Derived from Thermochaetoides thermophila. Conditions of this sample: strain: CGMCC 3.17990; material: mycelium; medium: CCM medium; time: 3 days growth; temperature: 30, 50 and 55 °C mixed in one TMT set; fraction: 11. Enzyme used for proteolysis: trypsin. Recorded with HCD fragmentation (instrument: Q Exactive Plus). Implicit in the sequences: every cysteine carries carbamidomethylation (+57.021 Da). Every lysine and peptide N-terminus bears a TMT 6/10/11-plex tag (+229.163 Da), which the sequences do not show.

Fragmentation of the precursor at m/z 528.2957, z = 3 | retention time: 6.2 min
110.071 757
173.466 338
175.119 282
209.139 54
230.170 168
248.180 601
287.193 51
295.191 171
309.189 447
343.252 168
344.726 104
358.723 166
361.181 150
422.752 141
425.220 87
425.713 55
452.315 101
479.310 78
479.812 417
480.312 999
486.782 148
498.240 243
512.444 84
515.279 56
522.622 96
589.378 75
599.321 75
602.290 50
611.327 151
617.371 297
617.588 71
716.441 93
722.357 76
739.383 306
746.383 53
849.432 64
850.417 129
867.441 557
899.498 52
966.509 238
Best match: LHHVQQLHGER
Estimated confidence: almost certain, 99%
Close rivals: none
Modified residues: only the fixed ones
Chemical formula: C66[13C]4H112N23[15N]O18
Calculated monoisotopic mass: 1581.8691 Da
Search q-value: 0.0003
Source protein: Ubiquitin carboxyl-terminal hydrolase 19 (CTHT_0024060, G0S547)
Taxon: Chaetomium thermophilum
Fragment assignments: 175.119: y1 | 361.181: y3 | 498.240: y4 | 611.327: y5 | 739.383: y6 | 867.441: y7 | 966.509: y8 | 343.252: b1 | 480.312: b2 | 617.371: b3 | 309.189: b3++ | 716.441: b4 | 358.723: b4++ | 422.752: b5++ | 486.782: b6++ | 722.357: y6-NH3 | 849.432: y7-H2O | 850.417: y7-NH3 | 425.220: y7-H2O++ | 425.713: y7-NH3++ | 452.315: a2 | 589.378: a3 | 522.622: precursor-NH3+++ | 110.071: immonium H | 230.170: cleaved tag